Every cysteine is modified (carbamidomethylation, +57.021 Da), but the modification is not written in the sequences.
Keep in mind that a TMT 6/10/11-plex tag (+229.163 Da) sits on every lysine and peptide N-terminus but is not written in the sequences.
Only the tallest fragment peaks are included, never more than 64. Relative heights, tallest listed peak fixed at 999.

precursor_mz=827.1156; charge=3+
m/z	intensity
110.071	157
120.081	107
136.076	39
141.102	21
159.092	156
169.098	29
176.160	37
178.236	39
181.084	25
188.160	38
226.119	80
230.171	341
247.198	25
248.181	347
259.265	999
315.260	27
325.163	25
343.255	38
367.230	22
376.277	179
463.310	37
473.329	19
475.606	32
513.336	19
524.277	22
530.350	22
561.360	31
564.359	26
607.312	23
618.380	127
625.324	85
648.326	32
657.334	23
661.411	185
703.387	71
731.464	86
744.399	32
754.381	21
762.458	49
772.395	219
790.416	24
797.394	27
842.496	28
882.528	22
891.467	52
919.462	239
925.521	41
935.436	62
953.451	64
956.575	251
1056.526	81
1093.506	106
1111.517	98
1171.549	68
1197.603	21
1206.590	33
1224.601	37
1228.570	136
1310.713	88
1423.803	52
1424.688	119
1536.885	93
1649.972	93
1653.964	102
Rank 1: ISSADSM[Dioxidation]ASLWIPQLGGQK (probable, 90%)
PTMs: dioxidation on M7; Intensity explained: 30%; Backbone bonds with an ion: 11 of 18; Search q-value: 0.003; From protein: Quinol oxidase subunit 2 (qoxA, P34957)
Fragment matches:
110.071	157	?
120.081	107	?
136.076	39	?
141.102	21	?
159.092	156	immonium W
169.098	29	?
176.160	37	?
178.236	39	?
181.084	25	?
188.160	38	?
226.119	80	?
230.171	341	tag ion
247.198	25	?
248.181	347	?
259.265	999	?
315.260	27	a1
325.163	25	?
343.255	38	b1
367.230	22	?
376.277	179	y1
463.310	37	?
473.329	19	?
475.606	32	?
513.336	19	?
524.277	22	?
530.350	22	?
561.360	31	y3
564.359	26	?
607.312	23	?
618.380	127	y4
625.324	85	?
648.326	32	?
657.334	23	?
661.411	185	?
703.387	71	b5
731.464	86	y5
744.399	32	?
754.381	21	?
762.458	49	?
772.395	219	?
790.416	24	b6
797.394	27	?
842.496	28	y6-NH3
882.528	22	?
891.467	52	?
919.462	239	?
925.521	41	?
935.436	62	b7-H2O
953.451	64	b7
956.575	251	y7
1056.526	81	?
1093.506	106	b9-H2O
1111.517	98	b9
1171.549	68	?
1197.603	21	?
1206.590	33	b10-H2O
1224.601	37	b10
1228.570	136	?
1310.713	88	?
1423.803	52	?
1424.688	119	?
1536.885	93	?
1649.972	93	?
1653.964	102	?

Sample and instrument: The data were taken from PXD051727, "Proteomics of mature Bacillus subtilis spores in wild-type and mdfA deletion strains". Taxon: Bacillus subtilis PY79. Sample details: strain: PY79; material: mature spores; extract: high pH reversed-phase peptide fraction; fraction: 7. Digestion of the proteins employed trypsin. The peptides were measured on Orbitrap Fusion.